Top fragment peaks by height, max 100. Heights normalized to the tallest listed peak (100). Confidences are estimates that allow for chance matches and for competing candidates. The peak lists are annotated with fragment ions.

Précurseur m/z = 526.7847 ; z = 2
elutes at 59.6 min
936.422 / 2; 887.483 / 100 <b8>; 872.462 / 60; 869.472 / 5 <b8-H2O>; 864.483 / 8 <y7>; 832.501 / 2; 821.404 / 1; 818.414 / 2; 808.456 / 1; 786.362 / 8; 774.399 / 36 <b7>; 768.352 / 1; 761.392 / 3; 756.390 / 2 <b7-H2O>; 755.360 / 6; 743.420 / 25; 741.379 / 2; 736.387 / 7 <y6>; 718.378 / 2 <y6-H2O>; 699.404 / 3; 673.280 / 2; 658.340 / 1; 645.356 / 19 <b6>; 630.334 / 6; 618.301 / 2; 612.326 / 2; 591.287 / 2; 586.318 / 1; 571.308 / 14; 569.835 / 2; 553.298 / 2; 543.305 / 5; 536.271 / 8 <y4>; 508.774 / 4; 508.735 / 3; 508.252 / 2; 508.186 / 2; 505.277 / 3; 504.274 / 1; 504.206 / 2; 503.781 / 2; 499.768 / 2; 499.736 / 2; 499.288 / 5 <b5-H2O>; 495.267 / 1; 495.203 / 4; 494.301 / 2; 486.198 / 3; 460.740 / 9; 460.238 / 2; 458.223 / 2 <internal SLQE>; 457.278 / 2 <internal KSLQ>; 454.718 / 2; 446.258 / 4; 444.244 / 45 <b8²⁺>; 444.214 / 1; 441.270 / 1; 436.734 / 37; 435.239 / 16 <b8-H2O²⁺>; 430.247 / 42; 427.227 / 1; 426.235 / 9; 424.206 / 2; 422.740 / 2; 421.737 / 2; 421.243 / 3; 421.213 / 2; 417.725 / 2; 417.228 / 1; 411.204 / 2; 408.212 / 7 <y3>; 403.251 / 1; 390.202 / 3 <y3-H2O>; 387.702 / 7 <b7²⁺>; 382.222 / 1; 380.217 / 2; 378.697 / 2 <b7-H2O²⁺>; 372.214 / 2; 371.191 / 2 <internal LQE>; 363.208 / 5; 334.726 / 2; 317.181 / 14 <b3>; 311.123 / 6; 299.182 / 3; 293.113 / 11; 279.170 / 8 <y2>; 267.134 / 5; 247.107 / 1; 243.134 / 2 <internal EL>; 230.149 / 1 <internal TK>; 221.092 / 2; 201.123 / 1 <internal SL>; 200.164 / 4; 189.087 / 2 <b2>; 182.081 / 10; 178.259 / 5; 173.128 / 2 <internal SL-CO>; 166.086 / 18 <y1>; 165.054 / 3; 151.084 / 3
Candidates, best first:
#1 STKSLQELF: 99%
Formula: C47H77N11O16; Theoretical neutral mass: 1051.5550 Da; Precursor error: -0.1 ppm; Intensity explained: 46%; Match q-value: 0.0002; Protein: Poly [ADP-ribose] polymerase 1 (PARP1, P09874); Position in protein: 465-473; Species: Homo sapiens; Observed mass: 1051.555 Da; Order not fixed by the main ion series: S1-T2, S4-L5
Likely interfering peptide: RAAPFSLEY (2+, m/z 527.27): 182.081 y1; 299.182 b3; 311.123 y2; 424.206 y3; 543.305 b5; 630.334 b6; 743.420 b7; 755.360 y6; 872.462 b8

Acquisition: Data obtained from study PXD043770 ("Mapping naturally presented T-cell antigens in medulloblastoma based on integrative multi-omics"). This one is from Homo sapiens. Conditions of this sample: material: brain tumor tissue; clinical group: medulloblastoma; extract: HLA class I immunoprecipitation (W6/32). Digestion protocol: none (no protease). Precursors were fragmented using CID; instrument: Orbitrap Fusion Lumos.